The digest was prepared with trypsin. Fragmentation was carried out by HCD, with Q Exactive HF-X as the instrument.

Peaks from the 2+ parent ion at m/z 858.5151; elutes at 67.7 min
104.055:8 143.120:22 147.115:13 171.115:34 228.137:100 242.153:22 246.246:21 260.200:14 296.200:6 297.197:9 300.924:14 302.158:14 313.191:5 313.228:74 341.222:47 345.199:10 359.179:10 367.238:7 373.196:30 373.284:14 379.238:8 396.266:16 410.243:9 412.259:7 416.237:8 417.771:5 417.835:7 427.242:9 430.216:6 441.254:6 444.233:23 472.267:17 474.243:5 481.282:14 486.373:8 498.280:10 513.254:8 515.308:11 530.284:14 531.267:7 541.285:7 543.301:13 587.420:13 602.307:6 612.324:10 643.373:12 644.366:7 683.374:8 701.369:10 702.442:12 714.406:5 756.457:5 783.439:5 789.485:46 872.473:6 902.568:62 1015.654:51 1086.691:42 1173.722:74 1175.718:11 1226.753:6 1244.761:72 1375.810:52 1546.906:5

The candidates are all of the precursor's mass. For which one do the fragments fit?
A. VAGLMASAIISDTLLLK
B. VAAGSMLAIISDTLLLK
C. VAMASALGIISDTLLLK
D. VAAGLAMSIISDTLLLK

Pick A, VAGLMASAIISDTLLLK. Matched b and y fragment ions: 19 for A, 13 for B, 14 for C and 13 for D.

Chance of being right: 99%
Explained peaks: 147.12 = y1; 260.20 = y2; 373.28 = y3; 486.37 = y4; 587.42 = y5; 702.44 = y6; 789.49 = y7; 902.57 = y8; 1015.65 = y9; 1086.69 = y10; 1173.72 = y11; 1244.76 = y12; 1375.81 = y13; 171.12 = b2; 228.14 = b3; 341.22 = b4; 472.27 = b5; 543.30 = b6; 701.37 = b8; 1226.75 = y12-18; 612.32 = b7-18; 143.12 = a2; 313.23 = a4; 515.31 = a6; 242.15 = internal-AGL; 302.16 = internal-GLM; 373.20 = internal-AGLM; 104.06 = immonium M